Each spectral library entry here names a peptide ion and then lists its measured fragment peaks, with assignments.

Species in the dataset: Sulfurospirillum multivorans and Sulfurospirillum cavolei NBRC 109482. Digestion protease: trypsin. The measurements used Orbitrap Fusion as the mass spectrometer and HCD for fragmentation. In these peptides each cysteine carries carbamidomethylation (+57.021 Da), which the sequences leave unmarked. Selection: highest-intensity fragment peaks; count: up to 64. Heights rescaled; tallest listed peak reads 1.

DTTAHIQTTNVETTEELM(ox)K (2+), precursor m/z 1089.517
<peaks>
- <p m="110.07" h="0.183"/> "Imm-H"
- <p m="129.10" h="0.067"/> "y1-H2O+"
- <p m="147.11" h="0.059"/> "y1+"
- <p m="173.45" h="0.204"/>
- <p m="230.15" h="0.093"/> "y2-CH4SO+"
- <p m="251.15" h="0.083"/> "internal HI"
- <p m="294.15" h="0.259"/> "y2+"
- <p m="300.12" h="0.065"/> "b3-H2O+"
- <p m="343.23" h="0.071"/> "y3-CH4SO+"
- <p m="371.16" h="0.076"/> "b4-H2O+"
- <p m="407.23" h="0.156"/> "y3+"
- <p m="472.28" h="0.063"/> "y4-CH4SO+"
- <p m="498.23" h="0.261"/> "a5+"
- <p m="508.22" h="0.061"/> "b5-H2O+"
- <p m="526.23" h="0.776"/> "b5+"
- <p m="536.27" h="0.127"/> "y4+"
- <p m="591.79" h="0.048"/> "b11++"
- <p m="611.31" h="0.111"/> "a6+"
- <p m="621.30" h="0.060"/> "b6-H2O+"
- <p m="639.31" h="0.566"/> "b6+"
- <p m="665.32" h="0.070"/> "y5+"
- <p m="702.37" h="0.046"/> "y6-CH4SO+"
- <p m="748.36" h="0.065"/> "y6-H2O+"
- <p m="766.37" h="0.075"/> "y6+"
- <p m="767.37" h="0.317"/> "b7+"
- <p m="803.42" h="0.060"/> "y7-CH4SO+"
- <p m="812.88" h="0.057"/> "b15-H2O++"
- <p m="850.41" h="0.060"/> "b8-H2O+"
- <p m="863.44" h="0.116"/> "y15-CH4SO++"
- <p m="867.41" h="0.132"/> "y7+"
- <p m="868.42" h="0.139"/> "b8+"
- <p m="886.40" h="0.054"/> "b16++"
- <p m="895.44" h="0.177"/> "y15++"
- <p m="930.95" h="0.063"/> "y16++"
- <p m="932.46" h="0.063"/> "y8-CH4SO+"
- <p m="951.46" h="0.057"/> "b9-H2O+"
- <p m="969.46" h="0.053"/> "b9+"
- <p m="982.48" h="0.046"/>
- <p m="996.45" h="0.127"/> "y8+"
- <p m="1000.00" h="0.050"/> "y18-CH4SO++"
- <p m="1032.00" h="0.073"/> "y18++"
- <p m="1048.51" h="0.107"/>
- <p m="1049.01" h="0.228"/>
- <p m="1057.52" h="1.000"/> "precursor-CH4SO++"
- <p m="1080.51" h="0.133"/> "precursor-H2O++"
- <p m="1081.01" h="0.263"/> "precursor-NH3++"
- <p m="1083.51" h="0.070"/> "b10+"
- <p m="1145.57" h="0.050"/> "y10-CH4SO+"
- <p m="1182.58" h="0.163"/> "b11+"
- <p m="1209.57" h="0.057"/> "y10+"
- <p m="1246.62" h="0.064"/> "y11-CH4SO+"
- <p m="1310.62" h="0.052"/> "y11+"
- <p m="1311.62" h="0.178"/> "b12+"
- <p m="1347.66" h="0.074"/> "y12-CH4SO+"
- <p m="1411.66" h="0.121"/> "y12+"
- <p m="1412.67" h="0.154"/> "b13+"
- <p m="1458.70" h="0.059"/>
- <p m="1475.73" h="0.127"/> "y13-CH4SO+"
- <p m="1522.70" h="0.062"/> "y13-NH3+"
- <p m="1539.72" h="0.199"/> "y13+"
- <p m="1588.81" h="0.104"/> "y14-CH4SO+"
- <p m="1652.81" h="0.079"/> "y14+"
- <p m="1771.80" h="0.048"/> "b16+"
- <p m="1772.80" h="0.062"/> "b16+ M+1"
</peaks>
Certainty: 99%